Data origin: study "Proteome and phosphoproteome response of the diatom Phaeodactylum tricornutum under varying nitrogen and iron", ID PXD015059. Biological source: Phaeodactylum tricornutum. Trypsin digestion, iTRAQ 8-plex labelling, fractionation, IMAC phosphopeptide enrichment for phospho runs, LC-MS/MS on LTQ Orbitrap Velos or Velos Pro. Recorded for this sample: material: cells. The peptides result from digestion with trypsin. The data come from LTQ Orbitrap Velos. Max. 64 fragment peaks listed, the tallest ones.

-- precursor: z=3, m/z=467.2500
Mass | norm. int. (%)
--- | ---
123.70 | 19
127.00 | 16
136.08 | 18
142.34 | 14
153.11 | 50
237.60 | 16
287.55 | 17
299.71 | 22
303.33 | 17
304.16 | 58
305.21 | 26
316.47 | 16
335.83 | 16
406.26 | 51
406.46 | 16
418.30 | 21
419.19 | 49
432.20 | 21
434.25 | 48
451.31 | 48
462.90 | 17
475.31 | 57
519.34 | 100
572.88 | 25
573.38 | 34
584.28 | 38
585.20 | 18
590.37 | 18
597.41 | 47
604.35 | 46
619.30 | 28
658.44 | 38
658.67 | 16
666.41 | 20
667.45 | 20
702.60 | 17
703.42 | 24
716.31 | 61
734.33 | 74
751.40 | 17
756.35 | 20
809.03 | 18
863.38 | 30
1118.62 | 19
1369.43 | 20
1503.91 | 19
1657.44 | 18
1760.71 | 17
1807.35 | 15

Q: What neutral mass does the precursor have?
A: The value is 1398.728 Da, the product of (m/z − 1.00728) and 3.

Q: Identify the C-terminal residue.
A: Arginine, i.e. R.

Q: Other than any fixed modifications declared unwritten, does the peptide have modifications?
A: Yes, list an iTRAQ 8-plex tag on the N-terminus.

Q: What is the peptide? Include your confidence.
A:
#1 (itraq8)-TLFDTVDER: 99%

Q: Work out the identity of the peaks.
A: 304.16 = y2, 419.19 = y3, 619.30 = y5, 734.33 = y6, 406.26 = b1, 519.34 = b2, 666.41 = b3, 716.31 = y6-H2O, 863.38 = y7-H2O, 432.20 = y7-H2O^2

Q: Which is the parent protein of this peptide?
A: Uncharacterized protein (PTTT1_LOCUS13891, A0A8J9X2F1), residues 61 to 69.